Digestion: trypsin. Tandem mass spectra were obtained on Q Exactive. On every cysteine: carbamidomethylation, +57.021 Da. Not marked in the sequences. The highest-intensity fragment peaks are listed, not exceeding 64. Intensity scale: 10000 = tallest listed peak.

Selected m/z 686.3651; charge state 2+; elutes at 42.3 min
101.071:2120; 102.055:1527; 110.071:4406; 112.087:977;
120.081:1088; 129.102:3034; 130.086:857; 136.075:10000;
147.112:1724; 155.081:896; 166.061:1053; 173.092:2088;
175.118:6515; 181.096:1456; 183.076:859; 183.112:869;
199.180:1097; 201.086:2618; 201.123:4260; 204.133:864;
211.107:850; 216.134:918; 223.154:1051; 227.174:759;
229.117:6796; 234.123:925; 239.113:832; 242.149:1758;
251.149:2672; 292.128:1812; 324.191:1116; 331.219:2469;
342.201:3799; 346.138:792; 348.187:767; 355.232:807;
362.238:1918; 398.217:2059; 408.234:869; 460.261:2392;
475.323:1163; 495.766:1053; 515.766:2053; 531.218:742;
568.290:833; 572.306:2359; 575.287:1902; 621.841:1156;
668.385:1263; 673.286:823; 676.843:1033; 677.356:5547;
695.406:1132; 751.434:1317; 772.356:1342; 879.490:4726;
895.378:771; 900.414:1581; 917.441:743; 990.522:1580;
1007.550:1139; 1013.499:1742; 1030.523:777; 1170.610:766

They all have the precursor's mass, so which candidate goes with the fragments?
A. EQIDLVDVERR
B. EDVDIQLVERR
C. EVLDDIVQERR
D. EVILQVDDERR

D, sequence EVILQVDDERR.

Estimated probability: 99%
Peak assignments:
| m/z | ion |
|---|---|
| 101.071 | imm. Q |
| 102.055 | a1+ |
| 112.087 | imm. R-NH3 |
| 175.118 | y1+ |
| 199.180 | internal IL-CO |
| 201.123 | a2+ |
| 211.107 | b2-H2O+ |
| 227.174 | internal IL |
| 229.117 | b2+ |
| 242.149 | internal LQ |
| 324.191 | b3-H2O+ |
| 331.219 | y2+ |
| 342.201 | b3+ |
| 355.232 | internal ILQ |
| 460.261 | y3+ |
| 515.766 | y8++ |
| 572.306 | y9++ |
| 575.287 | y4+ |
| 621.841 | y10++ |
| 673.286 | y5-NH3+ |
| 677.356 | prec-H2O++ |
| 772.356 | y6-NH3+ |
| 900.414 | y7-NH3+ |
| 917.441 | y7+ |
| 1013.499 | y8-NH3+ |
| 1030.523 | y8+ |